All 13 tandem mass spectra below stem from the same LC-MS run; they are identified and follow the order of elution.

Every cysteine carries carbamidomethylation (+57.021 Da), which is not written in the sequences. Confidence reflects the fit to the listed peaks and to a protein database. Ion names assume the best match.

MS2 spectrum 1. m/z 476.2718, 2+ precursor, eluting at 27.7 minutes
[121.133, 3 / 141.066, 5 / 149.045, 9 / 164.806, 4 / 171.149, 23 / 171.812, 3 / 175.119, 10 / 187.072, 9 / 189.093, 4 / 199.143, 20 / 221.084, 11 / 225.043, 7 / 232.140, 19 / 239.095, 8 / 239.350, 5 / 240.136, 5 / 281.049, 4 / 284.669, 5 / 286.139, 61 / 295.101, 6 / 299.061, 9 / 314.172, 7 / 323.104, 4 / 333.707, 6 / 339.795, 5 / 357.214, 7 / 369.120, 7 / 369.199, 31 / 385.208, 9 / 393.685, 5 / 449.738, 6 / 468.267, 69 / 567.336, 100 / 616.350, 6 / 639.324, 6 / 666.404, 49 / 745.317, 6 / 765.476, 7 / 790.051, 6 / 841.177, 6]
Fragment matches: internal VV-CO (171.149), y1 (175.119), b2 (187.072), internal VV (199.143), y2 (232.140), b3 (286.139), internal DVV (314.172), y6(2+) (333.707), a4 (357.214), y3 (369.199), b4 (385.208), y4 (468.267), y5 (567.336), y6 (666.404), y7 (765.476)
Candidate: ADVVVVHGR
Confidence: confident
Calculated mass: 950.5298 Da | Order not fixed by the main ion series: A1-D2

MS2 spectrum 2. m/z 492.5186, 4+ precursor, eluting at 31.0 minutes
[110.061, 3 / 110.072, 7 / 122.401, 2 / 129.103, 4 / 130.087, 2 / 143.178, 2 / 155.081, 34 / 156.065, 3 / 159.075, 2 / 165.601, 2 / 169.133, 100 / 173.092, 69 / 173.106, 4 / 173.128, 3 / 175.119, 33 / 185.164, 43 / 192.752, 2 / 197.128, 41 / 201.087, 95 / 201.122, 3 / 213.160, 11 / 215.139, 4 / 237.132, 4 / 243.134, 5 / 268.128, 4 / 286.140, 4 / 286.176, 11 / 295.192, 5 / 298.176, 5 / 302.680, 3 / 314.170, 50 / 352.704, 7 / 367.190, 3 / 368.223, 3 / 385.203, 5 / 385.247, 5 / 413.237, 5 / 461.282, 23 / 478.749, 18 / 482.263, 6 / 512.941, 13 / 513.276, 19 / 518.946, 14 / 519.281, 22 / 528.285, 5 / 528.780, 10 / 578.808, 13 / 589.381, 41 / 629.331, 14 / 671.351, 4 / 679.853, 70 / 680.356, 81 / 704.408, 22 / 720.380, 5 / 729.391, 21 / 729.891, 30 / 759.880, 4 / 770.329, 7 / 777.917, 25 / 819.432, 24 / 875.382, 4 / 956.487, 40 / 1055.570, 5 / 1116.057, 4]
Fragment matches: imm H (110.072), internal GT (159.075), a2 (173.092), internal VT-CO (173.128), y1 (175.119), internal IV-CO (185.164), y5(3+) (197.128), b2 (201.087), internal VT (201.122), internal IV (213.160), internal EI-CO (215.139), internal VH (237.132), internal EI (243.134), a3 (286.176), y5(2+) (295.192), internal PVT (298.176), b3 (314.170), y6(2+) (352.704), a4 (385.247), b4 (413.237), y4 (461.282), y8(2+) (478.749), y14(3+) (518.946), y9-H2O(2+) (519.281), y9(2+) (528.285), y10(2+) (578.808), y5 (589.381), y11(2+) (629.331), y12-NH3(2+) (671.351), y12(2+) (679.853), y12(2+) iso1 (680.356), y6 (704.408), y13-H2O(2+) (720.380), y13(2+) (729.391), y13(2+) iso1 (729.891), y14(2+) (777.917), y7 (819.432), y8 (956.487), y9 (1055.570)
Candidate: AEIVPVTTTVHDDKGTKR
Confidence: confident
Calculated mass: 1966.0484 Da | Order not fixed by the main ion series: A1-E2, G15-K17

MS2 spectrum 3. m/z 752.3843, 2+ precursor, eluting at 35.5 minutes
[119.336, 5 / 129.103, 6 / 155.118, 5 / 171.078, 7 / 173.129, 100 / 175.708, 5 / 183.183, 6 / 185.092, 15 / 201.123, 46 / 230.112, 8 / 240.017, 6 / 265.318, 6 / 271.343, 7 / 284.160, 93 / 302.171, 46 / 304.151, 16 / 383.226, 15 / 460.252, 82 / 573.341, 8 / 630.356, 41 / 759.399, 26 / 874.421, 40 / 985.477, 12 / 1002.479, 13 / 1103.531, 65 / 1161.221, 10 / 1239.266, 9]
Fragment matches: a2 (173.129), internal PS (185.092), b2 (201.123), internal TQ (230.112), b3-H2O (284.160), b3 (302.171), y3 (304.151), b4-H2O (383.226), y4 (460.252), y5 (573.341), y7 (759.399), b8 (874.421), y9 (1002.479), y10 (1103.531)
Candidate: SITVTQDEGIRPST
Confidence: confident
Calculated mass: 1502.7577 Da | Order not fixed by the main ion series: S1-I2, Q6-D7, P12-T14

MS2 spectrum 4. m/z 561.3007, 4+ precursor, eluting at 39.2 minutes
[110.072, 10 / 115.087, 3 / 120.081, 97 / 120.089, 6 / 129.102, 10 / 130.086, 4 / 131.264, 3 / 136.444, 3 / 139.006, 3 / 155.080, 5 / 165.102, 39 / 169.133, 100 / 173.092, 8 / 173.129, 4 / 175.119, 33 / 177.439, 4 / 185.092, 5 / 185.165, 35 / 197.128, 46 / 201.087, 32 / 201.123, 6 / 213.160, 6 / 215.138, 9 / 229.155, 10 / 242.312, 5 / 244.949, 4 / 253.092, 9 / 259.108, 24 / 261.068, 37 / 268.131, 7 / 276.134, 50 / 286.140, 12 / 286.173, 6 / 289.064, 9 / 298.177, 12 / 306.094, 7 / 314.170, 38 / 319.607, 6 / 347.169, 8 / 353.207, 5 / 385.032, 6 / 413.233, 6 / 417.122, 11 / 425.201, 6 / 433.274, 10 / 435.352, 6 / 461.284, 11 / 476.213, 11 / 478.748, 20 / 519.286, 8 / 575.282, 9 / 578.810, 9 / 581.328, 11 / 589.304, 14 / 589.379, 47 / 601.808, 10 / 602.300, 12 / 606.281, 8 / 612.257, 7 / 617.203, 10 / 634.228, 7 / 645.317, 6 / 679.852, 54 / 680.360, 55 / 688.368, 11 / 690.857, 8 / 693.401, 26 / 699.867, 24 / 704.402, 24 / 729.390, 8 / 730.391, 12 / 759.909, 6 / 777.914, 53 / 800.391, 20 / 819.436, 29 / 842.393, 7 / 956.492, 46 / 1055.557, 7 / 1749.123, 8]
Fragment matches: imm H (110.072), imm F (120.081), internal AE-CO (173.092), internal VT-CO (173.129), y1 (175.119), internal IV-CO (185.165), y5(3+) (197.128), internal AE (201.087), internal VT (201.123), internal IV (213.160), internal HD (253.092), b2-NH3 (259.108), b2 (276.134), internal PVT (298.177), internal AEI (314.170), b3 (347.169), y4 (461.284), b4 (476.213), y8(2+) (478.748), y9-H2O(2+) (519.286), y10(2+) (578.810), b5 (589.304), y5 (589.379), y12(2+) (679.852), y12(2+) iso1 (680.360), b6 (688.368), y6 (704.402), y13(2+) (729.390), y14(2+) (777.914), y7 (819.436), y8 (956.492), y9 (1055.557)
Candidate: FQAEIVPVTTTVHDDKGTKR
Confidence: confident
Calculated mass: 2241.1753 Da | Order not fixed by the main ion series: F1-Q2, G17-K19

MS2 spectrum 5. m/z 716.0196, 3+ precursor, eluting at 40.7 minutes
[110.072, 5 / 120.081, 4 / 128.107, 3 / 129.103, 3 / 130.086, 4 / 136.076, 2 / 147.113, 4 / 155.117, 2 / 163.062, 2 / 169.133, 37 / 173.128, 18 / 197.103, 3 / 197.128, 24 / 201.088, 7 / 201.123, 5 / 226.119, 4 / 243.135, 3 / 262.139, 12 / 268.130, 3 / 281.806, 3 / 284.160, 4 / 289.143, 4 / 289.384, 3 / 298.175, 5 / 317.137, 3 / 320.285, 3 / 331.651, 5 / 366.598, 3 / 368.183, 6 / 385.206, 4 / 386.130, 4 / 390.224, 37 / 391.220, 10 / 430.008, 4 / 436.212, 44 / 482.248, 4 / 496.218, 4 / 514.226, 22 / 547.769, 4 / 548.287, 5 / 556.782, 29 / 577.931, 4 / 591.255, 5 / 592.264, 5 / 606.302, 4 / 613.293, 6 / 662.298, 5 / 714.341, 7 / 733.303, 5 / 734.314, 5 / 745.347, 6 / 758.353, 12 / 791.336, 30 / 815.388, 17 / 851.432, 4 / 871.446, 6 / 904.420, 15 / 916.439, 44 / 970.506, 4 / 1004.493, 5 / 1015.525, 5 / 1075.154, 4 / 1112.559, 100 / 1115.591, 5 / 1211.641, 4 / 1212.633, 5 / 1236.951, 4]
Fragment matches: imm H (110.072), imm F (120.081), y1-H2O (129.103), y1-NH3 (130.086), y1 (147.113), internal VP-CO (169.133), internal VT-CO (173.128), internal VP (197.128), internal Q[Deamidated]A (201.088), internal VT (201.123), internal EI (243.135), y2 (262.139), internal PVT (298.175), y4-H2O (496.218), y4 (514.226), y10(2+) (556.782), y5 (613.293), y6 (714.341), y7 (815.388), y8 (916.439), y10 (1112.559)
Candidate: KGCFQ[Deamidated]AEIVPVTTTVHDDK
Confidence: probable
Calculated mass: 2145.0412 Da | Order not fixed by the main ion series: K1-V9, P10-V11, H16-D17

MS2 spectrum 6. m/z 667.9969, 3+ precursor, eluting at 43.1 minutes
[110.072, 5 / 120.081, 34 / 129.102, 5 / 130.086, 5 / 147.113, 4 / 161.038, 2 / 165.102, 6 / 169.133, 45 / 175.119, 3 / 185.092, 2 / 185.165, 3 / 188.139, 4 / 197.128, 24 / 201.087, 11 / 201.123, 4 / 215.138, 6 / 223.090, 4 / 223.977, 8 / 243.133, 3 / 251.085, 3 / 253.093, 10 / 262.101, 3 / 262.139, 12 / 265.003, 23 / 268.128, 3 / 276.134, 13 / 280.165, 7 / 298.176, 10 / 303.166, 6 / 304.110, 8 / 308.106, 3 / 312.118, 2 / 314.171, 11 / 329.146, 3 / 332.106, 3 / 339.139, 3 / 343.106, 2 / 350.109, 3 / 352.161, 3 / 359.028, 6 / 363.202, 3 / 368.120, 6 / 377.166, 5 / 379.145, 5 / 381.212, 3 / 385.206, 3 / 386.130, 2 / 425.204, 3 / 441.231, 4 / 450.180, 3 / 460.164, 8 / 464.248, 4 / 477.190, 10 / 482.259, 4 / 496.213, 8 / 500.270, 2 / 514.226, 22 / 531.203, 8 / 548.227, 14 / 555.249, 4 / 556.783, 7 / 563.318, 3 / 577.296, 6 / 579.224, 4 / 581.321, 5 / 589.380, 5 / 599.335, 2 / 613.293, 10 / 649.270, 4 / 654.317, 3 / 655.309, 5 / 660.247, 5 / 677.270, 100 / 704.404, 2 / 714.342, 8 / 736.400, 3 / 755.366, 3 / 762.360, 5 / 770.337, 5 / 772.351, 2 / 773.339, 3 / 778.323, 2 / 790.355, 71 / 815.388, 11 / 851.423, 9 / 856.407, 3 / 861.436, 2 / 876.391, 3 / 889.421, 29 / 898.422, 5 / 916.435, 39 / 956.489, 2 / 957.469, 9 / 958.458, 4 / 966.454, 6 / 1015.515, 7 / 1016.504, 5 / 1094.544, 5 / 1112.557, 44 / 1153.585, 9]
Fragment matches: imm H (110.072), imm F (120.081), y1-H2O (129.102), y1-NH3 (130.086), y1 (147.113), y2 (262.139), internal PVT-H2O (280.165), internal PVT (298.176), internal AEI (314.171), internal QAE (329.146), b2-H2O (332.106), internal VHD (352.161), internal HDD (368.120), y3 (377.166), a3 (450.180), b3-H2O (460.164), y4-H2O (496.213), internal PVTTT (500.270), y4 (514.226), b4-H2O (531.203), y10(2+) (556.783), internal PVTTTV (599.335), y5 (613.293), b5-H2O (660.247), y6 (714.342), y7 (815.388), y8-H2O (898.422), y8 (916.435), y10-H2O (1094.544), y10 (1112.557)
Candidate: [Acetyl]-CFQAEIVPVTTTVHDDK
Confidence: probable
Calculated mass: 2000.9513 Da | Order not fixed by the main ion series: C1-V7, P8-V9

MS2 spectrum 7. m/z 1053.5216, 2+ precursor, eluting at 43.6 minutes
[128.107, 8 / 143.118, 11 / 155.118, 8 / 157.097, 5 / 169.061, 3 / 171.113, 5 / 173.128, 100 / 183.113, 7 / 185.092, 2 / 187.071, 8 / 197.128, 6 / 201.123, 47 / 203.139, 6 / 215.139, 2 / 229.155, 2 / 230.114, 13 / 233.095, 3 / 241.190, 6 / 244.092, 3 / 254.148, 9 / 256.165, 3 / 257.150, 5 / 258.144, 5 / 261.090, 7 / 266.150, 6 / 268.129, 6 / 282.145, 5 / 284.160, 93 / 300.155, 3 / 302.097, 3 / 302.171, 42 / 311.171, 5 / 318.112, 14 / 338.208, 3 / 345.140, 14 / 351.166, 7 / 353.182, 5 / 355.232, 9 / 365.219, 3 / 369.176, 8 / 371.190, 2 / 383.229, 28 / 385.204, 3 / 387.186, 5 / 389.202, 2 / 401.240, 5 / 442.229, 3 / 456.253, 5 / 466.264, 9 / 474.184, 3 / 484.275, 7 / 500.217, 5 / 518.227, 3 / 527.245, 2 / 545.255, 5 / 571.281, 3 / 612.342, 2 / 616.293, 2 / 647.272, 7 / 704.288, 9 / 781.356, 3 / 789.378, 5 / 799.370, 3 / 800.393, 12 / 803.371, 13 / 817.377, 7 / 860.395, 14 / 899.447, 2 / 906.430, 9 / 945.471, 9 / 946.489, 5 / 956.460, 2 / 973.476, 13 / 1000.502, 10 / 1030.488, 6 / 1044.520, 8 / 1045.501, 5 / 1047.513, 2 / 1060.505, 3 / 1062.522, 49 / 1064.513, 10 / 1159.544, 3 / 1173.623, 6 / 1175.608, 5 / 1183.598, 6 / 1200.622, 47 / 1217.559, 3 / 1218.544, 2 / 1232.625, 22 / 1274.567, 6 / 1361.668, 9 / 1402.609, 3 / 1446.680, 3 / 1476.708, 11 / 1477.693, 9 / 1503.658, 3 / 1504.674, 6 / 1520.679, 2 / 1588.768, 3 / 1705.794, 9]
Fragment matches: internal GI-CO (143.118), internal PS-CO (157.097), internal EG-H2O (169.061), internal GI (171.113), a2 (173.128), b2-H2O (183.113), internal PS (185.092), internal EG (187.071), internal IT-H2O (197.128), b2 (201.123), y2 (203.139), internal IT (215.139), internal TQ (230.114), internal TM (233.095), internal QD (244.092), internal ME (261.090), internal EGI-H2O (282.145), b3-H2O (284.160), internal EGI (300.155), internal DEG (302.097), b3 (302.171), internal MEG (318.112), internal TQD (345.140), y4-H2O (371.190), b4-H2O (383.229), internal PSTT (387.186), y4 (389.202), b4 (401.240), internal EGIR (456.253), internal TQDE (474.184), b5-H2O (484.275), internal PSTTM (518.227), b6-H2O (612.342), internal PSTTME (647.272), y9 (906.430), b10 (1044.520), y10-NH3 (1045.501), y10 (1062.522), y11 (1175.608), b11-NH3 (1183.598), b11 (1200.622), y12 (1232.625), y13 (1361.668), y14 (1476.708), y16 (1705.794)
Candidate: SITVTQDEGIRPSTTMEGLA
Confidence: confident
Calculated mass: 2105.0310 Da | Order not fixed by the main ion series: S1-I2, T5-Q6, P12-M16, E17-G18, L19-A20

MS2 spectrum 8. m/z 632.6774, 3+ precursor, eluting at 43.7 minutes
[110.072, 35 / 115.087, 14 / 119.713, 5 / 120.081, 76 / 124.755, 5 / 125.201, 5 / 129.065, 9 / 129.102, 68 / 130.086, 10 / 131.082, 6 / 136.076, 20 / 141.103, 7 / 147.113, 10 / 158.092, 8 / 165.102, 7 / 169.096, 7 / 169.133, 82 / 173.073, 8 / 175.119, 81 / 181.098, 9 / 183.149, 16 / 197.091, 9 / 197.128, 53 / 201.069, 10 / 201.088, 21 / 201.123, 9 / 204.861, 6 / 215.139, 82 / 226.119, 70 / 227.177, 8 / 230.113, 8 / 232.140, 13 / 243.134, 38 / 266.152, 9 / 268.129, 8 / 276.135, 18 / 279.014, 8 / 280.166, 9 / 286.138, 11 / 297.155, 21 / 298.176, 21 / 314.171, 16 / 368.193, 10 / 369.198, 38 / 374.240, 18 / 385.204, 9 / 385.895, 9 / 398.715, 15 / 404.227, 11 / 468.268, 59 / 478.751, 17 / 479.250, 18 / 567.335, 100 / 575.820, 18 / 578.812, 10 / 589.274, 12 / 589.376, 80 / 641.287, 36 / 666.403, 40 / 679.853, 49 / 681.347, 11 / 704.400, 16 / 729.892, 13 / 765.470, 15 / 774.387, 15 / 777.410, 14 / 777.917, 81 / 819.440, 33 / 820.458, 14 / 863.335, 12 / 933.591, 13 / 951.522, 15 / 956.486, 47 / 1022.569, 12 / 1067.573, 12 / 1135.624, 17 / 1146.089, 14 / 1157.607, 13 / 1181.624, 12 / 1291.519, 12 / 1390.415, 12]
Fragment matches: imm H (110.072), y1-NH3 (158.092), y1 (175.119), a2 (215.139), b2 (243.134), internal PVT-H2O (280.166), internal PVT (298.176), y8(2+) (478.751), y8(2+) iso1 (479.250), y10(2+) (578.812), y5 (589.376), y12(2+) (679.853), y6 (704.400), y14(2+) (777.917), y7 (819.440), y8 (956.486)
Candidate: EIVPVTTTVHDDKGTKR
Confidence: confident
Calculated mass: 1895.0112 Da | Order not fixed by the main ion series: E1-I2, P4-V5, T8-V9, K13-K16

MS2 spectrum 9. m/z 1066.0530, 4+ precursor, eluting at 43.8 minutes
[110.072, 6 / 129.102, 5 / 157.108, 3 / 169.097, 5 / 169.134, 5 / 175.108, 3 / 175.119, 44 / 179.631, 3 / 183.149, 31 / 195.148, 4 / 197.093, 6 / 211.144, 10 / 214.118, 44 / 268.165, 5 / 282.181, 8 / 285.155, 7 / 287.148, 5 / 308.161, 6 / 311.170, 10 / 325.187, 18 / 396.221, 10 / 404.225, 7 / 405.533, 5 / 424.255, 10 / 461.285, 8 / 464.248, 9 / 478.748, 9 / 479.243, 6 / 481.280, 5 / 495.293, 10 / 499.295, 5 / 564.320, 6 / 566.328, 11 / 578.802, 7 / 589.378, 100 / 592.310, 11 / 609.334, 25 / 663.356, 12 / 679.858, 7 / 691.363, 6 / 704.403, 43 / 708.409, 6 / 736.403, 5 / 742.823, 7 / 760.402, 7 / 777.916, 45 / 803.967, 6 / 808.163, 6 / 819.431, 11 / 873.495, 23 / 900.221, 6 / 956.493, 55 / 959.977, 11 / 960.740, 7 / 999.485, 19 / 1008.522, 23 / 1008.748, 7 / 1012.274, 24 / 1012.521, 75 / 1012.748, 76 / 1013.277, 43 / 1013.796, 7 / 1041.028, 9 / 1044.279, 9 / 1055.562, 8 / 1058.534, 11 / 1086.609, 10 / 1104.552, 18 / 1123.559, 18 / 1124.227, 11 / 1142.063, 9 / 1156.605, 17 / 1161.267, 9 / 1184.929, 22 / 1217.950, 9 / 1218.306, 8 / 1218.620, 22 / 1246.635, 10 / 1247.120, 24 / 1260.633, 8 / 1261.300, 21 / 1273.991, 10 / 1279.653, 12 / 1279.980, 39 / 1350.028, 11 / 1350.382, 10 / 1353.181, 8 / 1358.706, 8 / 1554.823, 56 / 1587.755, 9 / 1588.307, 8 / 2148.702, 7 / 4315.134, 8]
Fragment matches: imm H (110.072), y1-H2O (157.108), y1 (175.119), y4 (461.285), y8(2+) (478.748), y10(2+) (578.802), y5 (589.378), y12(2+) (679.858), y6 (704.403), y14(2+) (777.916), y7 (819.431), y8 (956.493), y9 (1055.562), y10 (1156.605), y12 (1358.706), y14 (1554.823)
Candidate: DTFALASQQKAARAQSKGCFQAEIVPVTTTVHDDKGTKR
Confidence: probable
Calculated mass: 4260.1710 Da | Order not fixed by the main ion series: D1-V25, P26-V27, G36-K38

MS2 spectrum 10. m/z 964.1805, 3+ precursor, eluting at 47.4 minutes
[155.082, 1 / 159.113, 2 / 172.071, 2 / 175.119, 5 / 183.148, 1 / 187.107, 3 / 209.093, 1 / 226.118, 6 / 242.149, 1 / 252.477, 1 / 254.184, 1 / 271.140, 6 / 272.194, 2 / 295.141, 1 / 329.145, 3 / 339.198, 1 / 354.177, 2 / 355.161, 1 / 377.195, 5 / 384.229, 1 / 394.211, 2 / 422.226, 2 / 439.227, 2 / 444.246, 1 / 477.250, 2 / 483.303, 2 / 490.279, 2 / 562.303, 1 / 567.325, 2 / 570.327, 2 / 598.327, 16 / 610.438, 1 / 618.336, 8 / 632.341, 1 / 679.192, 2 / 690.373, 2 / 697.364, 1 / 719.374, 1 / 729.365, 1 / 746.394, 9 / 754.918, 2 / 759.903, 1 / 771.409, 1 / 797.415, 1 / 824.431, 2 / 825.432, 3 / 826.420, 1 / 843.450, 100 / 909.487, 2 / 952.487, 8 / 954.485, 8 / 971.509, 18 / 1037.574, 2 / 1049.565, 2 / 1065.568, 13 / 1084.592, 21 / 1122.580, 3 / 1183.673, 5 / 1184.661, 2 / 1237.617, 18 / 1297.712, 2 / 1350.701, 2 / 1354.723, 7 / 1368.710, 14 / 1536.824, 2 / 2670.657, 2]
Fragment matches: internal PG (155.082), internal GN (172.071), y1 (175.119), internal QP (226.118), internal QL (242.149), internal VGN (271.140), internal QPGA (354.177), internal PEQ (355.161), y3 (377.195), y9(2+) (422.226), y4 (490.279), y6 (618.336), b12(2+) (719.374), y8-NH3 (729.365), y8 (746.394), b13-H2O(2+) (759.903), b14(2+) (797.415), y9-NH3 (826.420), y9 (843.450), y10-NH3 (954.485), y10 (971.509), b9 (1049.565), y11 (1084.592), y12 (1183.673), y13 (1297.712), y14 (1354.723)
Candidate: [Acetyl]-VNLRPEQLGDICVGNVLQPGAGAIMAR
Confidence: probable
Calculated mass: 2889.4953 Da | Order not fixed by the main ion series: V1-G9, D10-C12, G20-A21, G22-A23, M25-A26

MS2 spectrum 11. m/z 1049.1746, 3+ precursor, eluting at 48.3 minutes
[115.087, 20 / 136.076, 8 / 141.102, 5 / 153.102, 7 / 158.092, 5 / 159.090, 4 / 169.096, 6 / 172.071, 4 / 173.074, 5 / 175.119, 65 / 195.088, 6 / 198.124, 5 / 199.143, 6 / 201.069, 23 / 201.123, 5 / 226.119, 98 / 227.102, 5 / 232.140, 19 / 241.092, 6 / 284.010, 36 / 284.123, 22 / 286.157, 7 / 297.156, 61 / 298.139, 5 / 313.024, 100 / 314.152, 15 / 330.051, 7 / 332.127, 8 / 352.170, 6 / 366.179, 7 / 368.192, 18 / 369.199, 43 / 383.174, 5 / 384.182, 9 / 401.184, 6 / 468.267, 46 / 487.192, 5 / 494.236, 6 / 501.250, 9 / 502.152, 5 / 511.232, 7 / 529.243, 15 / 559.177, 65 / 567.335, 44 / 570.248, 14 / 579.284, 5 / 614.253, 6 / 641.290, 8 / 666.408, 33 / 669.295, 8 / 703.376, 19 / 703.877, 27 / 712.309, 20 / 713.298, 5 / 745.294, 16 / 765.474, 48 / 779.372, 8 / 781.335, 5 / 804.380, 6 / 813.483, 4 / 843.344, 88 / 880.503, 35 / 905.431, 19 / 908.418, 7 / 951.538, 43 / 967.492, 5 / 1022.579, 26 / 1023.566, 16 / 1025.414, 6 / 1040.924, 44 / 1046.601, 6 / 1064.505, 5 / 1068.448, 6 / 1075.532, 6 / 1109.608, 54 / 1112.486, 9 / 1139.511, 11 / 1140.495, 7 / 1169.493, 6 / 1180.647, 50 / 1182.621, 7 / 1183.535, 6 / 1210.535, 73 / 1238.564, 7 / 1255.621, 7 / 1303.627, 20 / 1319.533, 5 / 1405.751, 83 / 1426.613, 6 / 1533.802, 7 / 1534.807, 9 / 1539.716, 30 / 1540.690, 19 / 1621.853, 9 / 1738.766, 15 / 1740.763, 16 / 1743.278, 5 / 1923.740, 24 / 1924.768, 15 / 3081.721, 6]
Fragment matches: y1-NH3 (158.092), imm W (159.090), y1 (175.119), internal GAP (226.119), y2 (232.140), internal PQA (297.156), y3-NH3 (352.170), internal PQAA (368.192), y3 (369.199), y4 (468.267), y5 (567.335), y6 (666.408), y14(2+) (703.376), y14(2+) iso1 (703.877), y7 (765.474), y8 (880.503), y9 (951.538), y10 (1022.579), y11 (1109.608), y12 (1180.647), y14 (1405.751), y16 (1533.802), y16 iso1 (1534.807), b17 (1740.763)
Candidate: [Carbamyl]-PADSGWMPQAAPCLSGAPQASAADVVVVHGR
Confidence: probable
Calculated mass: 3144.4869 Da | Order not fixed by the main ion series: P1-S15, G16-A17, P18-Q19

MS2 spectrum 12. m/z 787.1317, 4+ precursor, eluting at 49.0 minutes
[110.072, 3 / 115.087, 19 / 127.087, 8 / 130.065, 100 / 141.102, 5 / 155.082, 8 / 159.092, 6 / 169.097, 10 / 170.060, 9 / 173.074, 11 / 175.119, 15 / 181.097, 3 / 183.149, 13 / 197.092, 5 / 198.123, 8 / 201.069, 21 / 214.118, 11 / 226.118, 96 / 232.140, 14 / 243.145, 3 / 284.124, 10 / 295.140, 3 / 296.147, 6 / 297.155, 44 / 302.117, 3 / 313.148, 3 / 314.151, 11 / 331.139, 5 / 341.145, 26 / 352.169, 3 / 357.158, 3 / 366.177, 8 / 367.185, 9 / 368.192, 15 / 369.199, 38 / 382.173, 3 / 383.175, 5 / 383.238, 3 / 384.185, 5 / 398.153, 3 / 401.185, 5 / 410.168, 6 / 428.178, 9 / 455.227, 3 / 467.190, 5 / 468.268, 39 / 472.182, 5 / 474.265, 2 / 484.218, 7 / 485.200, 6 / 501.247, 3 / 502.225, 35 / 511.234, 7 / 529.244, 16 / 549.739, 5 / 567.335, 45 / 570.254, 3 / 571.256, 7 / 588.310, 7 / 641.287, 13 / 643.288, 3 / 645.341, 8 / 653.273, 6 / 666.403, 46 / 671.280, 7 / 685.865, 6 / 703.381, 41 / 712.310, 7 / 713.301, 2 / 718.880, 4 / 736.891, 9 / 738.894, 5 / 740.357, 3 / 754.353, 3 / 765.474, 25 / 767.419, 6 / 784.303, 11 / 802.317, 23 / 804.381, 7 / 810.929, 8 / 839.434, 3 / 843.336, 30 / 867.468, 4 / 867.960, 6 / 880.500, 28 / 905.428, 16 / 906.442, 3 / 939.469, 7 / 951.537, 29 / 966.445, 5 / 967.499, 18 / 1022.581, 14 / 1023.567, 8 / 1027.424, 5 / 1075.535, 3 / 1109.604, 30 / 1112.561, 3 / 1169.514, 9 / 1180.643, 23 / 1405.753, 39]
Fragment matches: imm H (110.072), imm W (159.092), y1 (175.119), internal GAP (226.118), y2 (232.140), internal PQA (297.155), internal SGW (331.139), y3-NH3 (352.169), internal MPQ (357.158), internal PQAA (368.192), y3 (369.199), y7(2+) (383.238), internal PQAS (384.185), internal PQASA (455.227), y4 (468.268), y5 (567.335), y6 (666.403), y14(2+) (703.381), y15(2+) (738.894), y7 (765.474), y17(2+) (810.929), y18(2+) (867.468), y8 (880.500), y9 (951.537), y10 (1022.581), y11 (1109.604), y12 (1180.643), y14 (1405.753)
Candidate: [Carbamyl]-PADSGWMPQAAPCLSGAPQASAADVVVVHGR
Confidence: confident
Calculated mass: 3144.4869 Da | Order not fixed by the main ion series: P1-C13, S15-G16, P18-Q19

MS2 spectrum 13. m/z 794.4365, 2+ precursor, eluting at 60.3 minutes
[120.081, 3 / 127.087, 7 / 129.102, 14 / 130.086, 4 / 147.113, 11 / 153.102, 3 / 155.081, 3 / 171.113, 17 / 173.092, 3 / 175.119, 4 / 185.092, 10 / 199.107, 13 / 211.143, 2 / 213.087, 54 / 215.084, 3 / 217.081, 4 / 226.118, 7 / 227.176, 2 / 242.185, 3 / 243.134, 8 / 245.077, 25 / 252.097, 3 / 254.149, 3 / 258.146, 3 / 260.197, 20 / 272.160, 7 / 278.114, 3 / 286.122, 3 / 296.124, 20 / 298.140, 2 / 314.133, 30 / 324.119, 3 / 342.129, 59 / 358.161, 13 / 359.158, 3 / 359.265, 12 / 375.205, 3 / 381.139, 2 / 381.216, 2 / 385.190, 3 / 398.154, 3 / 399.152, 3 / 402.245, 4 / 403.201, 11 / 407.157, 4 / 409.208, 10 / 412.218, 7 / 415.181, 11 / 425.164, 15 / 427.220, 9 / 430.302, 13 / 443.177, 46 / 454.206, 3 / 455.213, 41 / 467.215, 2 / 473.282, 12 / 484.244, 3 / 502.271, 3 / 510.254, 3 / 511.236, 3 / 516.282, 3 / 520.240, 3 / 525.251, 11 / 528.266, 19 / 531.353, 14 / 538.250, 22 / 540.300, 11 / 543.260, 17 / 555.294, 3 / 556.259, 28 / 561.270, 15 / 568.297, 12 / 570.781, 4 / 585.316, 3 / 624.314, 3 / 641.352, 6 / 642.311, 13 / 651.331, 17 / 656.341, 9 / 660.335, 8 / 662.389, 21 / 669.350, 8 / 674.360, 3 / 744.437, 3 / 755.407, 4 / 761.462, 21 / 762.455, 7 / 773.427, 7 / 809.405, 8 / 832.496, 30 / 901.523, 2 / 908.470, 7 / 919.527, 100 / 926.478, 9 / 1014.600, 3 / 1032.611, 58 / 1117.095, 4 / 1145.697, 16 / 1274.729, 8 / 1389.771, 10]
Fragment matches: y1-H2O (129.102), y1-NH3 (130.086), y1 (147.113), internal TA-H2O (155.081), a2 (171.113), internal TA (173.092), internal PD-CO (185.092), b2 (199.107), internal PD (213.087), internal DE-CO (217.081), internal LL (227.176), y2-H2O (242.185), internal EL (243.134), internal DE (245.077), internal LSA-H2O (254.149), internal SAV (258.146), y2 (260.197), internal LSA (272.160), b3-H2O (296.124), b3 (314.133), internal PDE-H2O (324.119), internal PDE (342.129), internal DEL (358.161), y3 (359.265), internal AVMT (403.201), a4 (415.181), b4-H2O (425.164), y4 (430.302), b4 (443.177), internal PDEL (455.213), a5 (528.266), y5 (531.353), b5-H2O (538.250), b5 (556.259), internal PDELL (568.297), a6 (641.352), b6-H2O (651.331), y6 (662.389), b6 (669.350), y7-NH3 (744.437), y7 (761.462), b8-H2O (809.405), y8 (832.496), y9-H2O (901.523), b9-H2O (908.470), y9 (919.527), b9 (926.478), y10-H2O (1014.600), y10 (1032.611), y11 (1145.697), y12 (1274.729), y13 (1389.771)
Candidate: TPDELLSAVMTAVLK
Confidence: confident
Calculated mass: 1586.8589 Da | Order not fixed by the main ion series: T1-P2

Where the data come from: Origin (species): Homo sapiens. Fragmentation used: HCD.